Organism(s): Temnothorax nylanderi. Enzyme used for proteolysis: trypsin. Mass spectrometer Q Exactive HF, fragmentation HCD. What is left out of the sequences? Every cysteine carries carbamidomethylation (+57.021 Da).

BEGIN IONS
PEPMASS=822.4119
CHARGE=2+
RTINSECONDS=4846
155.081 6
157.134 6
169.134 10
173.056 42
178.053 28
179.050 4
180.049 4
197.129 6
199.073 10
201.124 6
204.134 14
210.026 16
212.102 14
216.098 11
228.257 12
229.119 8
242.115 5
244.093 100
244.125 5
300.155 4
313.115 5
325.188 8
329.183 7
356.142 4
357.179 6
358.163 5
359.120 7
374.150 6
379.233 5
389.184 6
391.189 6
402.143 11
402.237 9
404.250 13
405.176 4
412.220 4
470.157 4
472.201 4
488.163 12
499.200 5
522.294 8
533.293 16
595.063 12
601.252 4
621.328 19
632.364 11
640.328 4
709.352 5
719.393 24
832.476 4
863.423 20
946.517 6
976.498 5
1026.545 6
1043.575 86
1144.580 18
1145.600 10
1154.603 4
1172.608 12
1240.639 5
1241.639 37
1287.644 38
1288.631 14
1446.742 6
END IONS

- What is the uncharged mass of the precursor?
  1642.809 Da, i.e. (m/z − 1.00728) × 2.

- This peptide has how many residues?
  16 residues in total.

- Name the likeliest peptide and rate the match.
  DGAIDEPNISVESLGK
Match confidence: very strong, 99%

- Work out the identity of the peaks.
  173.056 b2, 201.124 int. IS, 204.134 y2, 212.102 int. PN, 216.098 a3, 229.119 int. ID, 244.093 b3, 300.155 int. AID, 325.188 int. PNI, 329.183 a4, 357.179 b4, 358.163 int. IDE, 404.250 y4, 412.220 int. PNIS, 472.201 b5, 522.294 y10(2+), 533.293 y5, 601.252 b6, 632.364 y6, 640.328 int. PNISVE, 719.393 y7, 832.476 y8, 946.517 y9, 1026.545 y10-NH3, 1043.575 y10, 1154.603 y11-H2O, 1172.608 y11, 1287.644 y12

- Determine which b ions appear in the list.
  b2, b3, b4, b5 and b6.

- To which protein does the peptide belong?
  Programmed cell death 6-interacting protein (LOC112454708, A0A6J1PRS0, Temnothorax curvispinosus), residues 585 to 600 (not unique: other genes encoding it, 1).

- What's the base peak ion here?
  At m/z 244.093: b3, corresponding to the first 3 residues (DGA), charge 1+.

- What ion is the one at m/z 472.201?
  m/z: 472.201 | Ion: b5 | Description: the first 5 residues (DGAID), charge 1+